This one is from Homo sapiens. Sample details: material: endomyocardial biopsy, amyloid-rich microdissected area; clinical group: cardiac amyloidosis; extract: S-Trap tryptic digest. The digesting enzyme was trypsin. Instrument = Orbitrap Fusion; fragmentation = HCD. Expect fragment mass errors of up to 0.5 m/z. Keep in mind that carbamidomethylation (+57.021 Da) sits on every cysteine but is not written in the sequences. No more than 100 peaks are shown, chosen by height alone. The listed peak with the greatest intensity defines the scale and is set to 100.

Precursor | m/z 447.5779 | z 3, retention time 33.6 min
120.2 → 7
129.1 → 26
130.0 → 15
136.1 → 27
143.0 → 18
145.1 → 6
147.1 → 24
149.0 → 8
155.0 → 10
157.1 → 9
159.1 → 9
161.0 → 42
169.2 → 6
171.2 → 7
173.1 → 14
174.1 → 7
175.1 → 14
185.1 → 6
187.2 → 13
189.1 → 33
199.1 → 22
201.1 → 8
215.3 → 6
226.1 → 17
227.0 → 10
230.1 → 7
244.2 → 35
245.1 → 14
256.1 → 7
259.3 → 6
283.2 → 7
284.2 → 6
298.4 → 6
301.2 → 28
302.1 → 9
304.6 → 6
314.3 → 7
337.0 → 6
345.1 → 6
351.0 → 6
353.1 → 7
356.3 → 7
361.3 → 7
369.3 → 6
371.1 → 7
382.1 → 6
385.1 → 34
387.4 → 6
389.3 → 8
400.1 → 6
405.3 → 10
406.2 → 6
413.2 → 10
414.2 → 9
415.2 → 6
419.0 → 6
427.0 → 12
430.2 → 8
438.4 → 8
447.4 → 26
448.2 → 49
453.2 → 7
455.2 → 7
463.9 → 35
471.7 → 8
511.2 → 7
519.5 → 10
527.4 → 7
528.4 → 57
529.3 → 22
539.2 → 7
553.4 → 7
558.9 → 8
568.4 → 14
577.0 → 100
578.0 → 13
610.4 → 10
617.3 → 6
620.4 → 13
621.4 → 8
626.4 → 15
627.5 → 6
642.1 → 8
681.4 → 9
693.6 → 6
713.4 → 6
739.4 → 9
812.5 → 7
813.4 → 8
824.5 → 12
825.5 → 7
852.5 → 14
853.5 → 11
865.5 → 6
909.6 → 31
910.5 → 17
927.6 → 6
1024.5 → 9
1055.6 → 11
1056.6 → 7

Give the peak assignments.
129.1 is y1-H2O; 147.1 is y1; 161.0 is a2; 189.1 is b2; 226.1 is y2-H2O; 244.2 is y2; 283.2 is y3-H2O; 301.2 is y3; 385.1 is y11 3+; 463.9 is y9 2+; 527.4 is y5; 528.4 is y10 2+; 577.0 is y11 2+; 620.4 is y12 2+; 927.6 is b9; 1055.6 is y10; 1056.6 is y10 isotope

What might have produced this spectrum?
TSPEGARDLLGPK [very strong]